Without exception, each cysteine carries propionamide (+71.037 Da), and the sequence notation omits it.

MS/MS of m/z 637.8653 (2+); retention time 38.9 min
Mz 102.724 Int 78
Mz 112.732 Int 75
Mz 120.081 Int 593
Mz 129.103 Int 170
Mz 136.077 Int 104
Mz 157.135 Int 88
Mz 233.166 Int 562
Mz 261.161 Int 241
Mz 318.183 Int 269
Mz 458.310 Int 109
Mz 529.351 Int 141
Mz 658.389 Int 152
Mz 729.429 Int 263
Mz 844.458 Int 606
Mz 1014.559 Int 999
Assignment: FLGLDAEALVAR - 0.99
Monoisotopic mass: 1273.7030 Da | Intensity explained: 88% | Backbone bonds with an ion: 7 of 11 | Residues whose order the peaks leave open: F1-L2, L9-R12
What each peak is:
- y4, 458.310
- y5, 529.351
- y6, 658.389
- y7, 729.429
- y8, 844.458
- y10, 1014.559
- b2, 261.161
- b3, 318.183
- a2, 233.166
- imm(F), 120.081

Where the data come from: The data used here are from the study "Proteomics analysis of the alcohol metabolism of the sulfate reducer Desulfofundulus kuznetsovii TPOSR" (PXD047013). Biological source: Desulfofundulus sp. TPOSR. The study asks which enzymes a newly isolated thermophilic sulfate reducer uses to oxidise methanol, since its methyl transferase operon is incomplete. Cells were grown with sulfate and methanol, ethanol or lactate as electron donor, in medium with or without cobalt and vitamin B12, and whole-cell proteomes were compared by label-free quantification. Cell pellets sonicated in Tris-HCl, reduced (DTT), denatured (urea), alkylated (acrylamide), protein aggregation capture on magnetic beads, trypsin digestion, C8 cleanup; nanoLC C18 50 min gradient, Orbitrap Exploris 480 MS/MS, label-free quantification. Sample details: strain: TPOSR (DSM 110707); genome: GCF_011393055.1; material: cells; treatment: lactate (20 mM) as electron donor; time: mid-exponential phase. Proteins were subjected to digestion with trypsin. MS2 spectra: HCD, acquired on Orbitrap Exploris 480.